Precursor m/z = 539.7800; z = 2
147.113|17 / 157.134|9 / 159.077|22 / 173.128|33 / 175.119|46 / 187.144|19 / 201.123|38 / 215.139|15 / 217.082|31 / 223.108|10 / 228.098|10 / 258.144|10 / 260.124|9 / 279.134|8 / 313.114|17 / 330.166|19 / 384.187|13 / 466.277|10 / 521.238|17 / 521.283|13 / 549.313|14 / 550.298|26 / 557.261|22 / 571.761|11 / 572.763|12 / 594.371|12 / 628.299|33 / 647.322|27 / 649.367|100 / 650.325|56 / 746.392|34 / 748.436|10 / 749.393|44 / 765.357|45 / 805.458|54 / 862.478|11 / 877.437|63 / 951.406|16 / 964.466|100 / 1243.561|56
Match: TDLVEQAFR [probable]
Chemical formula: C47H75N13O16; Precursor mass error: -0.0 ppm; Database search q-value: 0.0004; Protein's organism: Mus musculus; Neutral mass: 1077.545 Da; Residues the ladder does not order: T1-D2, Q6-F8
Fragment assignments: {"y1": 175.119, "b2": 217.082, "b3": 330.166, "y4": 521.283, "y5": 650.325, "y6": 749.393, "y7": 862.478}

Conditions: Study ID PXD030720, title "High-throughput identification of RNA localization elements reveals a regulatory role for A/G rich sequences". Origin (species): Mus musculus. The study identifies RNA sequence elements in mouse 3′ UTRs that direct transcripts to neurites, using a massively parallel reporter assay in neuronal cell lines. Proteins binding the identified localization elements were found by pull-down with desthiobiotinylated RNA probes from lysates of differentiated CAD or N2a cells, followed by LC-MS/MS. Recorded for this sample: material: RNA pull-down eluate from differentiated neuronal cell lysate; extract: desthiobiotinylated RNA affinity purification. Enzyme: trypsin. Analysis was carried out on Q Exactive HF. Fragments with a clear isotope pattern were recalculated as singly charged ions.